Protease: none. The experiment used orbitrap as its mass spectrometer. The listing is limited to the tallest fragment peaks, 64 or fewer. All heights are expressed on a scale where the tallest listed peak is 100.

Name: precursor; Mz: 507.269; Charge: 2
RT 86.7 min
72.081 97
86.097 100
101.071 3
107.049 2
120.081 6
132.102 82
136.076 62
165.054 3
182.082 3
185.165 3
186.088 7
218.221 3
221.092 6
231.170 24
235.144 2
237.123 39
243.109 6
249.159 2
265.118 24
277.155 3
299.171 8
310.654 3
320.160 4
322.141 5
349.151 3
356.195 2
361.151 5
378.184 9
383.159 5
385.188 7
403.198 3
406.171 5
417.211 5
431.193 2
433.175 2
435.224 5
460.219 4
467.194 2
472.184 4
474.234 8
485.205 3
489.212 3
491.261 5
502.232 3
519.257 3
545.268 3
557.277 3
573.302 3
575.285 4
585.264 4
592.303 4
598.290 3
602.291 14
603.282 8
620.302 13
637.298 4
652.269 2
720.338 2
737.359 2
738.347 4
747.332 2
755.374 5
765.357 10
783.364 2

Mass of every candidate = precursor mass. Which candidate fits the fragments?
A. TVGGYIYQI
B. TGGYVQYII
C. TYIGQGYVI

Answer: C
b and y ions with a match: 1 for A, 1 for B and 6 for C.

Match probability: 0.99
Peak labels: 86.097 is imm(L/I); 72.081 is imm(V); 132.102 is y_1; 136.076 is imm(Y); 237.123 is a_2; 231.170 is y_2; 265.118 is b_2; 602.291 is b_6-H2O; 620.302 is b_6; 765.357 is b_7-H2O; 603.282 is b_6-NH3; 299.171 is internal-IGQ; 186.088 is internal-GQ; 221.092 is internal-GY; 243.109 is internal-GQG; 435.224 is b_4; 755.374 is a_7; 406.171 is internal-GQGY; 417.211 is b_4-H2O; 320.160 is internal-GYV; 101.071 is imm(Q); 349.151 is internal-QGY; 277.155 is internal-YI; 545.268 is b_5-H2O; 249.159 is internal-YI-CO; 783.364 is b_7; 356.195 is internal-IGQG